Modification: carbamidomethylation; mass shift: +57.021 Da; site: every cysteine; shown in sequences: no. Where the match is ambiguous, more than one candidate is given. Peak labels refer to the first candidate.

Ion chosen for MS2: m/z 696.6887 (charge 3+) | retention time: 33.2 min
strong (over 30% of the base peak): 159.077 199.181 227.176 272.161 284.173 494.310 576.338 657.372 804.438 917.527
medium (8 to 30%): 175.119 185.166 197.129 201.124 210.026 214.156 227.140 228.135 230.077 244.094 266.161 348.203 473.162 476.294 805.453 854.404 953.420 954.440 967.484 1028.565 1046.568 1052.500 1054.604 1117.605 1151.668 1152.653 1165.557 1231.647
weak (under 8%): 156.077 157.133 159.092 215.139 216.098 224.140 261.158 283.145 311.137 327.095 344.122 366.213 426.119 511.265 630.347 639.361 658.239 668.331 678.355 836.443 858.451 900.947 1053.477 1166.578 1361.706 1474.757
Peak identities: y2 at 284.17, y4 at 494.31, y5 at 657.37, y6 at 804.44, y7 at 917.53, y8 at 1046.57, y9 at 1117.61, y10 at 1231.65, b2 at 159.08, b3 at 272.16, y2-H2O at 266.16, y8-H2O at 1028.57, int. LL-CO at 199.18, int. NE-CO at 216.10, int. LL at 227.18, int. LN at 228.14, int. ND at 230.08, int. NE at 244.09, int. IF at 261.16, int. FY-CO at 283.15, int. FY at 311.14, int. NDN at 344.12, int. PLH at 348.20, int. NDNE at 473.16, int. YPLH at 511.27
Peptide call: SALLNDNENAEIFYPLHK
Est. probability: 99%
Modified residues: none
Chemical formula: C94H142N24O30
Calculated mass: 2087.0324 Da
Intensity explained: 59%
Observed mass: 2087.044 Da

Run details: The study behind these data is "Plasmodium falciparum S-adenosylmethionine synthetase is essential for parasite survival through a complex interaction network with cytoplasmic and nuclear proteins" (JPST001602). For digestion, trypsin was used. Dissociation method: HCD.